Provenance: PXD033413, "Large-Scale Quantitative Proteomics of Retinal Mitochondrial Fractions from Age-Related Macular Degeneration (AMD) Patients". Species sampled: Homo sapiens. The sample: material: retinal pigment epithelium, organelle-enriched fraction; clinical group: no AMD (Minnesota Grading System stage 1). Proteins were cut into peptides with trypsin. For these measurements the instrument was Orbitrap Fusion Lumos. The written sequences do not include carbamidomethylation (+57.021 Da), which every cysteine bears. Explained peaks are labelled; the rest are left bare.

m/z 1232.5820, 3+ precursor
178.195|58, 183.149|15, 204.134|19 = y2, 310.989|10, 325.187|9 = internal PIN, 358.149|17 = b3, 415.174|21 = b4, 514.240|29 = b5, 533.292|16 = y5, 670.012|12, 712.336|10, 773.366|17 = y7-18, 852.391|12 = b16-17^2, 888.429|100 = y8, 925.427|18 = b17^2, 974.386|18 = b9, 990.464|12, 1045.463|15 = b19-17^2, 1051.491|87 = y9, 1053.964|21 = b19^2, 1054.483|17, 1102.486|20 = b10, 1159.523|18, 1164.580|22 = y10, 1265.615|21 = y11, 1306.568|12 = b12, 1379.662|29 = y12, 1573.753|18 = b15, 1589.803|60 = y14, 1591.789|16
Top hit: YGHGVSEEDKGFGPIFEEQPINTIYPEESLEGK (confidence 99%)
PTMs: none; Theoretical neutral mass: 3694.7315 Da; Cleavages seen: 16 of 32; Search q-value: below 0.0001; Measured neutral mass: 3694.724 Da